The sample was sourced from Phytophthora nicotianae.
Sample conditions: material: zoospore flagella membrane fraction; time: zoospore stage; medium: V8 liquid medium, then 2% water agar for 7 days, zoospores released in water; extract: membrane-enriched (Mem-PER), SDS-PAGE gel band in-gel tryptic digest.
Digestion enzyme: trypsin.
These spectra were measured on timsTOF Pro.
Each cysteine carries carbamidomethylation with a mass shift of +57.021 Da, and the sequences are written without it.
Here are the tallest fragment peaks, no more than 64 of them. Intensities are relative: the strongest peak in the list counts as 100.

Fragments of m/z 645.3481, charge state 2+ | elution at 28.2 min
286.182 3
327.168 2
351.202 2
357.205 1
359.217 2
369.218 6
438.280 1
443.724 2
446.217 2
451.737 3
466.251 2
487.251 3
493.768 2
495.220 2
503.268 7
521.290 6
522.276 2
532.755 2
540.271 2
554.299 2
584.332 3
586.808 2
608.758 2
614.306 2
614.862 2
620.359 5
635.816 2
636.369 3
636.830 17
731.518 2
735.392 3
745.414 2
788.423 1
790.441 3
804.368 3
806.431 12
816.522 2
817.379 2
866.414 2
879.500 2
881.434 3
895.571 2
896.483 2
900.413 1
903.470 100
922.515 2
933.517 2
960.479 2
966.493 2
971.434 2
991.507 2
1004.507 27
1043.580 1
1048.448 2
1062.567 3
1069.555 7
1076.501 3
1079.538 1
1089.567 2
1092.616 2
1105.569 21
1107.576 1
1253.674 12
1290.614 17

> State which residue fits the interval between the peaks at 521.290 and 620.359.
The two peaks differ by 99.069; this matches valine (V), residue mass 99.068.

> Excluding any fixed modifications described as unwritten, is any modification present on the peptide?
Negative.

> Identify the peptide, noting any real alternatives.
{"AITTPADVFAQR": "99%"}

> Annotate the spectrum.
903.470 y8, 1004.507 y9, 1105.569 y10, 636.830 parent-17^2, 806.431 y7, 521.290 y4, 369.218 b4-18, 620.359 y5, 286.182 b3, 735.392 y6, 443.724 y8-17^2, 493.768 y9-18^2, 788.423 y7-18